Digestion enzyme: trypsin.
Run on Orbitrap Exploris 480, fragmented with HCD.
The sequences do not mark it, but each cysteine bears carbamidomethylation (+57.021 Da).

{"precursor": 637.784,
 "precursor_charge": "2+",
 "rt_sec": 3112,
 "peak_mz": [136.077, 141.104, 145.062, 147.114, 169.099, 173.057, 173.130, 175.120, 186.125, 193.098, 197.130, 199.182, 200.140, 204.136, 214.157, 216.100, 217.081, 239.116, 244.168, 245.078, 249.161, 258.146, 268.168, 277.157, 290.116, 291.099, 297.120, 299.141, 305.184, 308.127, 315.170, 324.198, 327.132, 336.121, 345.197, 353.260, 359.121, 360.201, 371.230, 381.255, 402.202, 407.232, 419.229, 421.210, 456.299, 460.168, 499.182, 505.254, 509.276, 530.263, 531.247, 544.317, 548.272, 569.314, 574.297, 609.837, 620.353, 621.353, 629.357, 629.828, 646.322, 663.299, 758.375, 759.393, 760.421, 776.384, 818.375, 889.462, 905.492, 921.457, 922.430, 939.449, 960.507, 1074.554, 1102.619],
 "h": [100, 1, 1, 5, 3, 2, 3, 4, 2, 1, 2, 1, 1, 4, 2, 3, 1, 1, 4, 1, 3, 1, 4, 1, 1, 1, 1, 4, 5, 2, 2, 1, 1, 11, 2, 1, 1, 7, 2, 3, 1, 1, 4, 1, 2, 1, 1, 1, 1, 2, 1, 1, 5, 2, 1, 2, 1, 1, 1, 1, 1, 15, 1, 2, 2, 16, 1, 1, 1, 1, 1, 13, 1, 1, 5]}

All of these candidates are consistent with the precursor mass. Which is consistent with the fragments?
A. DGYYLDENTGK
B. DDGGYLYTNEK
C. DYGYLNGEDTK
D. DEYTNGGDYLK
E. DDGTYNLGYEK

A. Match counts for b and y ions: 11 for A, 1 for B, 6 for C, 2 for D and 1 for E.

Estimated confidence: very high
Assignments:
  136.077 immonium Y
  145.062 a2
  147.114 y1
  173.057 b2
  186.125 y2-H2O
  204.136 y2
  216.100 int NT
  245.078 int DE
  249.161 int YL-CO
  277.157 int YL
  305.184 y3
  308.127 a3
  336.121 b3
  359.121 int DEN
  402.202 y4-NH3
  419.229 y4
  460.168 int DENT
  499.182 b4
  530.263 y5-H2O
  531.247 y5-NH3
  548.272 y5
  663.299 y6
  758.375 y7-H2O
  776.384 y7
  922.430 y8-NH3
  939.449 y8